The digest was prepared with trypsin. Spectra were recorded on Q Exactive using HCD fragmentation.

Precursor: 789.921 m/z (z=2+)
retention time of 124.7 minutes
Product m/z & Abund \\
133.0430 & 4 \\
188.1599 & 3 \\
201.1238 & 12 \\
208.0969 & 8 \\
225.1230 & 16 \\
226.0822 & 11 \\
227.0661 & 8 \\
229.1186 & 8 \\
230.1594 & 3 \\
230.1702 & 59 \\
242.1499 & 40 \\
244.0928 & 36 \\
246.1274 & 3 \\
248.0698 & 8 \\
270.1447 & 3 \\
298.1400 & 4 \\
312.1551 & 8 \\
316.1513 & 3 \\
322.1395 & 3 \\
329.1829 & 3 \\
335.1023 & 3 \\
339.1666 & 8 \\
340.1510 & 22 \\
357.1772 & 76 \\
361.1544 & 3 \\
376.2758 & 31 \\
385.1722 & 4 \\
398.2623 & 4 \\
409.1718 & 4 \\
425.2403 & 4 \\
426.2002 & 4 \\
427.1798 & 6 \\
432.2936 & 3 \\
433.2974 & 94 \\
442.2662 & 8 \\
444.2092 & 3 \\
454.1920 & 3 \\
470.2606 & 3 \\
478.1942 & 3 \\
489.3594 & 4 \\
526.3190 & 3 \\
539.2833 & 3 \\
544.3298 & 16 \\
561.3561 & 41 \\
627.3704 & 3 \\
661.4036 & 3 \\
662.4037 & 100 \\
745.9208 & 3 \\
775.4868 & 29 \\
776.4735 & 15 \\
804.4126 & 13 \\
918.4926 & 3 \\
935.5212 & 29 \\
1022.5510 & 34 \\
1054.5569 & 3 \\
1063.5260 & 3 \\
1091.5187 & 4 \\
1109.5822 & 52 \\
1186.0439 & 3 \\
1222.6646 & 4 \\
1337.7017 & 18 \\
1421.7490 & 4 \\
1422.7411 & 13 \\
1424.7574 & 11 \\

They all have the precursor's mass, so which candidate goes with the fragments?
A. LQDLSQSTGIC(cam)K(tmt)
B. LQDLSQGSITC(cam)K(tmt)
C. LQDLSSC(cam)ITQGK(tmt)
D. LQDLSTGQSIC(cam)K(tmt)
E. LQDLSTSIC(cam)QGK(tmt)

C = LQDLSSC(cam)ITQGK(tmt). Totals of matched b and y ions: 8 for A, 8 for B, 13 for C, 8 for D and 10 for E.

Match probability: 99%
Annotation: 133.0430 C(cam) immonium, 201.1238 internal LS, 225.1230 b(2)-NH3, 229.1186 internal DL, 230.1702 cleaved tag, 242.1499 b(2), 244.0928 internal QD, 248.0698 internal SC(cam), 298.1400 internal DLS-H2O, 316.1513 internal DLS, 329.1829 a(3), 335.1023 internal SSC(cam), 339.1666 b(3)-H2O, 340.1510 b(3)-NH3, 357.1772 b(3), 361.1544 internal SC(cam)I, 376.2758 y(1), 433.2974 y(2), 442.2662 a(4), 444.2092 internal QDLS, 470.2606 b(4), 539.2833 b(5)-H2O, 544.3298 y(3)-NH3, 561.3561 y(3), 662.4037 y(4), 775.4868 y(5), 918.4926 y(6)-NH3, 935.5212 y(6), 1022.5510 y(7), 1109.5822 y(8), 1222.6646 y(9), 1337.7017 y(10)